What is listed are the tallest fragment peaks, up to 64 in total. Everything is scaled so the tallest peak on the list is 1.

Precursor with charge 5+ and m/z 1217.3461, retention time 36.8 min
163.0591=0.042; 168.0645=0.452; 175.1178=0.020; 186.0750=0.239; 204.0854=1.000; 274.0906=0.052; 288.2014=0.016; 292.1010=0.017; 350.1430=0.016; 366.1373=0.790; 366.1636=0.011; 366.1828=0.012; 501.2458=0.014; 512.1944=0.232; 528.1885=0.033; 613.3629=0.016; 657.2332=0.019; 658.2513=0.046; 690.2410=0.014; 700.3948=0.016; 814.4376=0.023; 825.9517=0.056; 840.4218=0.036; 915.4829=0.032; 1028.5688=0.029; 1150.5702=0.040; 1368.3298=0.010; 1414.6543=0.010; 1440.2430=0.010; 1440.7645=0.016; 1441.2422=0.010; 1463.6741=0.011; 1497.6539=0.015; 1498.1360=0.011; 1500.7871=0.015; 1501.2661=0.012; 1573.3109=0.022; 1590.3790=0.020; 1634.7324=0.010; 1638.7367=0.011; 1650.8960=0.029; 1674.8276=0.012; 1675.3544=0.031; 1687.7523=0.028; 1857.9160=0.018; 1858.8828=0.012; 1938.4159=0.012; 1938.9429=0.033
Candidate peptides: not identified

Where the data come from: Protease used: trypsin. Fragmentation by HCD.